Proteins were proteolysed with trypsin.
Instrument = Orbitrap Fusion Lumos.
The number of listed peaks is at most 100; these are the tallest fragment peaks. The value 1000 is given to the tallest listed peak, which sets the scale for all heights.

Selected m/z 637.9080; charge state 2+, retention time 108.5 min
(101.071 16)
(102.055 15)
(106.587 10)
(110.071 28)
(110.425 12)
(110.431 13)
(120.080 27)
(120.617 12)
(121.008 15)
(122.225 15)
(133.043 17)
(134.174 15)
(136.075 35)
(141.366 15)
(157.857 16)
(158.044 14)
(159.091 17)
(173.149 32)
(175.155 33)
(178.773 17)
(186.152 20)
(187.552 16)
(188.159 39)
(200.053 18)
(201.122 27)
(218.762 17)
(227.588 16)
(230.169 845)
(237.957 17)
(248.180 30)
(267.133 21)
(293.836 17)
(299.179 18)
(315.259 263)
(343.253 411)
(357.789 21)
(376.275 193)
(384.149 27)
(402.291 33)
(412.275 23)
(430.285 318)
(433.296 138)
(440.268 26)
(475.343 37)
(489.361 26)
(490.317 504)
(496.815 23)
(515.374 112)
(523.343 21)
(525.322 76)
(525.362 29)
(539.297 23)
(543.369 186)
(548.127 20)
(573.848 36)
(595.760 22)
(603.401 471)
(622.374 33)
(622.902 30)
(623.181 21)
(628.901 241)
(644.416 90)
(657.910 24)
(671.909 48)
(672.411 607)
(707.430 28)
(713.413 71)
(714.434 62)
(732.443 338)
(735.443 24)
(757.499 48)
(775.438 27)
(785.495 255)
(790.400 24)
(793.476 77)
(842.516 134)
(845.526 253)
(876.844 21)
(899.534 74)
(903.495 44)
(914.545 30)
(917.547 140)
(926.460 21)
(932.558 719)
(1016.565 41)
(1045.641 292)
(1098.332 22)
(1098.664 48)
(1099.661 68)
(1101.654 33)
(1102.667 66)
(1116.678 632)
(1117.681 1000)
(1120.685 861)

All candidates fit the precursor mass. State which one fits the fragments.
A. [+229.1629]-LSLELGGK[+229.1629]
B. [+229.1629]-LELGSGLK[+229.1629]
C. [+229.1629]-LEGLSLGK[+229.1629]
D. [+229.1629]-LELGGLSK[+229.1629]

Choose A, [+229.1629]-LSLELGGK[+229.1629]. Matched b and y ion counts: 14 for A, 5 for B, 6 for C and 4 for D.

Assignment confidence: almost certain
Interpreted peaks: y1 376.275, y2 433.296, y3 490.317, y4 603.401, y5 732.443, y6 845.526, y7 932.558, b1 343.253, b2 430.285, b3 543.369, b4 672.411, b5 785.495, b6 842.516, b7 899.534, y5-H2O 714.434, y7-H2O 914.545, b2-H2O 412.275, b3-H2O 525.362, a1 315.259, a2 402.291, a3 515.374, a4 644.416, a5 757.499, precursor-H2O^2+ 628.901, int. SL 201.122, E immonium 102.055, intact tag 230.169